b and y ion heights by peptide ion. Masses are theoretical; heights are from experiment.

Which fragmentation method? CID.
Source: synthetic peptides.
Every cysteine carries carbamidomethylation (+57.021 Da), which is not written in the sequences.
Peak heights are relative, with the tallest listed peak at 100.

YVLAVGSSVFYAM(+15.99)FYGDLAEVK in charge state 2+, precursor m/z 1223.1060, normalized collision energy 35
  375.2238|11 y3
  376.2231|9 b3
  446.2609|18 y4
  447.2602|22 b4
  546.3286|17 b5
  559.3450|16 y5
  603.3501|13 b6
  630.3025|5 y11^2
  674.3719|20 y6
  690.3821|7 b7
  711.8341|2 y12^2
  731.3934|60 y7
  777.4141|13 b8
  785.3683|3 y13^2
  834.9025|7 y14^2
  876.4825|16 b9
  878.4186|5 y15^2
  894.4567|40 y8
  921.9346|6 y16^2
  950.4453|9 y17^2
  999.9795|7 y18^2
  1023.5510|25 b10
  1041.5251|51 y9
  1092.0400|13 y20^2
  1141.5743|22 y21^2
  1186.6143|43 b11
  1188.5605|75 y10
  1257.6514|16 b12
  1259.5977|95 y11
  1404.6868|23 b13
  1422.6610|76 y12
  1551.7552|12 b14
  1569.7294|100 y13
  1668.7979|23 y14
  1714.8186|15 b15
  1755.8298|17 y15
  1771.8400|7 b16
  1842.8618|9 y16
  1886.8669|3 b17
  1899.8833|24 y17
  1998.9518|2 y18

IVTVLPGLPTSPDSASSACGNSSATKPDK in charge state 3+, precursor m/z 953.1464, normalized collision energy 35
  314.2074|18 b3
  330.1898|1 y6^2
  359.1925|3 y3
  373.7058|1 y7^2
  413.2758|37 b4
  474.2433|1 y9^2
  526.3599|100 b5
  588.3351|1 y5
  618.2879|1 y12^2
  623.4127|6 b6
  659.3723|1 y6
  680.4341|19 b7
  705.3199|1 y14^2
  740.8384|1 y15^2
  784.3545|4 y16^2
  793.5182|82 b8
  890.5710|17 b9
  991.6187|2 b10
  1004.5007|1 y10
  1078.6506|2 b11
  1164.5314|1 y11
  1175.7035|2 b12
  1235.5685|3 y12
  1272.6160|9 y26^2
  1290.7303|1 b13
  1298.6498|1 b27^2
  1356.1632|6 b28^2
  1372.6740|1 y28^2
  1377.7625|1 b14
  1409.6326|2 y14
  1448.7996|1 b15
  1480.6697|1 y15
  1567.7017|6 y16
  1779.7814|1 y18
  1866.8134|1 y19

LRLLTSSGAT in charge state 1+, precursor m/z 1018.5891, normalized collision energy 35
  335.1561|1 y4
  383.2765|4 b3
  422.1881|2 y5
  496.3606|7 b4
  523.2358|6 y6
  597.4083|6 b5
  636.3199|2 y7
  684.4403|8 b6
  749.4039|2 y8
  771.4723|9 b7
  828.4938|16 b8
  899.5309|100 b9
  905.5051|5 y9

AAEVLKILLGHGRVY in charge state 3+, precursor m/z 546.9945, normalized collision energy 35
  182.0812|1 y1
  272.1241|10 b3
  281.1496|1 y2
  316.1692|19 y5^2
  344.6799|10 y6^2
  363.2314|1 b7^2
  371.1925|5 b4
  401.2219|11 y7^2
  419.7735|1 b8^2
  437.2507|2 y3
  457.7640|6 y8^2
  484.2766|4 b5
  494.2722|71 y4
  504.8262|1 b10^2
  514.3060|15 y9^2
  573.3557|4 b11^2
  578.3535|34 y10^2
  601.8664|1 b12^2
  612.3715|1 b6
  631.3311|13 y5
  634.8955|43 y11^2
  679.9170|1 b13^2
  684.4297|61 y12^2
  688.3525|30 y6
  725.4556|7 b7
  729.4512|2 b14^2
  748.9510|100 y13^2
  784.4696|9 y14^2
  801.4366|9 y7
  838.5397|9 b8
  914.5207|5 y8
  951.6237|3 b9
  1008.6452|5 b10
  1027.6047|3 y9
  1155.6997|1 y10
  1268.7838|1 y11